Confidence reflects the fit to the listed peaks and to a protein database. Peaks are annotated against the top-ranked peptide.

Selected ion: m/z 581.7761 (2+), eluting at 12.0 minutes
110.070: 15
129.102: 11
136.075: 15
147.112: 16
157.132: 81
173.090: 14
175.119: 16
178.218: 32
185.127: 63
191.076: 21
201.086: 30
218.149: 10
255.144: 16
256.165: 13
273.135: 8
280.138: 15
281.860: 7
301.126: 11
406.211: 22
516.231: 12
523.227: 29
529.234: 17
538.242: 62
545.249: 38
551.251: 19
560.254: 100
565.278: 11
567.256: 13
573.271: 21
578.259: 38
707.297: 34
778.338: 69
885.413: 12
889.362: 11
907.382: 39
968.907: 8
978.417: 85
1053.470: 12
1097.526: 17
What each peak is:
129.102  y1-H2O+
147.112  y1+
157.132  a2+
173.090  int(AE-CO)
185.127  b2+
201.086  int(AE)
218.149  y2+
256.165  b3+
406.211  y4+
560.254  y6-H2O+
578.259  y6+
707.297  y7+
778.338  y8+
889.362  y9-H2O+
907.382  y9+
978.417  y10+
Putative IDs:
1) ALAEAEGDGMAK | 0.99
Elemental formula: C47H79N13O19S; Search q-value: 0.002; Protein: Uncharacterized protein (I4F81_010057, A0ACC3CC29); Location: 500-511; Observed mass: 1161.538 Da

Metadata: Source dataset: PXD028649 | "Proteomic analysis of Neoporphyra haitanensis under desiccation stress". The material is from Pyropia haitanensis. The proteins underwent trypsin digestion. Mass spectrometer: Orbitrap Fusion Lumos. Fragmentation method: HCD.